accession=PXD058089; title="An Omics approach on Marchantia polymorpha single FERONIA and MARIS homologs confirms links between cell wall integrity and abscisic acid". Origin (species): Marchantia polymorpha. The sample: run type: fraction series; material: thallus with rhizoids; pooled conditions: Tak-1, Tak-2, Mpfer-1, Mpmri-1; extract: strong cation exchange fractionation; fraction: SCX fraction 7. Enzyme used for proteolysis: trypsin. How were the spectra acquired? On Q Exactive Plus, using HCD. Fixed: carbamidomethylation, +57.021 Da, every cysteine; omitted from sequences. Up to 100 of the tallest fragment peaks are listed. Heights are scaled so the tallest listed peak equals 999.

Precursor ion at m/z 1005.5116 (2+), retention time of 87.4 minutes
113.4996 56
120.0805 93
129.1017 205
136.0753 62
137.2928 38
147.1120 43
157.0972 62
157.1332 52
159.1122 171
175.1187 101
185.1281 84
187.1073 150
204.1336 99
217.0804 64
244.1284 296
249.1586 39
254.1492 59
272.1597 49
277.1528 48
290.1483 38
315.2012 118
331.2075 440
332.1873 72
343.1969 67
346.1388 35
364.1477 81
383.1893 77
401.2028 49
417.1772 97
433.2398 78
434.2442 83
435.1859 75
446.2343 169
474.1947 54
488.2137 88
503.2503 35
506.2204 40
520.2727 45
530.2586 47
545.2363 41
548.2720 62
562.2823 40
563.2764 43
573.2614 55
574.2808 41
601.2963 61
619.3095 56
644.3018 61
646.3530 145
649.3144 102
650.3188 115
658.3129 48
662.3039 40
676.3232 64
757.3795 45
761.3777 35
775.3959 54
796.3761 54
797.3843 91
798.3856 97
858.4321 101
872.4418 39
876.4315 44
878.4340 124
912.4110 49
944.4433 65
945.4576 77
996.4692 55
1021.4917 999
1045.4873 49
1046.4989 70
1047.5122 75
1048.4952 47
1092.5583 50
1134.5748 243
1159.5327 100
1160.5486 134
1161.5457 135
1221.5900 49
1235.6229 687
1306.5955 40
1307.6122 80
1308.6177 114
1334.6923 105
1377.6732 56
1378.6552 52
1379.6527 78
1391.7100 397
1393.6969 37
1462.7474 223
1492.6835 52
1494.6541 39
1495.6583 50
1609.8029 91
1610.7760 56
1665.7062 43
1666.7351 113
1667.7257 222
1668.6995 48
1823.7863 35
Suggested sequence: ALSEFAGVTLPYDTVN[Deamidated]GVR
Posterior probability: 99%
Elemental formula: C90H140N22O30 | Error: -1.0 ppm | Share of listed intensity explained: 52% | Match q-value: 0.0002 | From protein: NADH dehydrogenase [ubiquinone] iron-sulfur protein 1, mitochondrial (AXG93_2423s1290, A0A176VNQ2) | Order not shown by the fragments: A1-L2, P11-Y12, T14-V15, G17-V18
Identified fragments:
120.0805 Imm-F
129.1017 internal GV-CO
136.0753 Imm-Y
157.0972 internal GV
157.1332 a2
175.1187 y1
185.1281 b2
217.0804 internal SE
254.1492 b3-H2O
272.1597 b3
331.2075 y3
346.1388 internal SEF-H2O
364.1477 internal SEF
383.1893 b4-H2O
401.2028 b4
435.1859 internal SEFA
446.2343 y4
520.2727 a5
530.2586 b5-H2O
548.2720 b5
601.2963 b6-H2O
619.3095 b6
646.3530 y6
658.3129 b7-H2O
676.3232 b7
757.3795 b8-H2O
761.3777 y7
775.3959 b8
858.4321 b9-H2O
1021.4917 y9
1134.5748 y10
1235.6229 y11
1334.6923 y12
1391.7100 y13
1462.7474 y14
1609.8029 y15